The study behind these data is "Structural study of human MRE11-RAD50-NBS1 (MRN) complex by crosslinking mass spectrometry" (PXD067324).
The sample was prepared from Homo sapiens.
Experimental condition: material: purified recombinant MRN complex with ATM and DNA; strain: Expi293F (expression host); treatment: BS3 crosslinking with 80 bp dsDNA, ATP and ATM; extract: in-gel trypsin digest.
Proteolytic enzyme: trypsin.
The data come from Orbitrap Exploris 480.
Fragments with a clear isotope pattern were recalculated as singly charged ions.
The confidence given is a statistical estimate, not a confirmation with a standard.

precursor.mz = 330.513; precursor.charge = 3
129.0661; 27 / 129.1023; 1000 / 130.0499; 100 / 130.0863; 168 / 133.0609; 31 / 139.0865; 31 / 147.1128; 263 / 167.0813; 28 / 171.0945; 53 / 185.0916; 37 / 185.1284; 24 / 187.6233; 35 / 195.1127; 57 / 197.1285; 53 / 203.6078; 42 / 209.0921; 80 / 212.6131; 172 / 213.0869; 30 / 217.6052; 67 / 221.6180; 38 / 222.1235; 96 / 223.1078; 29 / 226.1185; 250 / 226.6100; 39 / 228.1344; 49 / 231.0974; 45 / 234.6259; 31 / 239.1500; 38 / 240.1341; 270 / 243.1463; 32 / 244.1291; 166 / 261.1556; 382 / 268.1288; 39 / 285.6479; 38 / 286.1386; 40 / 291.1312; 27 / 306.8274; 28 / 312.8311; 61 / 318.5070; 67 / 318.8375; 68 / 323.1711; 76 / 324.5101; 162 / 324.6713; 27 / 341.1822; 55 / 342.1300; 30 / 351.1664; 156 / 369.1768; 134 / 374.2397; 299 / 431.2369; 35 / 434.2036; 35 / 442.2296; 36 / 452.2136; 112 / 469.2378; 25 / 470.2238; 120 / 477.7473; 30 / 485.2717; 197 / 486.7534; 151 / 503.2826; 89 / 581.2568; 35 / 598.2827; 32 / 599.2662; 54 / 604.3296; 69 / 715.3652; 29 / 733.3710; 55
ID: QKETELNK (firm)
Modified residues: none | Bonds covered: 7 of 7 | Species: Homo sapiens | Neutral mass: 988.517 Da
Interpreted peaks:
129.1023,y1-H2O
130.0863,y1-NH3
147.1128,y1
185.0916,b3-NH3 2+
187.6233,y3 2+
213.0869,internal ET-H2O
228.1344,internal LN
231.0974,internal ET
239.1500,b2-H2O
240.1341,b2-NH3
243.1463,y2-H2O
244.1291,b4 2+
261.1556,y2
324.5101,parent-H2O 3+
369.1768,b3-NH3
374.2397,y3
431.2369,y7 2+
469.2378,b4-H2O
470.2238,b4-NH3
485.2717,y4-H2O
503.2826,y4
598.2827,b5-H2O
599.2662,b5-NH3
604.3296,y5
715.3652,y6-H2O
733.3710,y6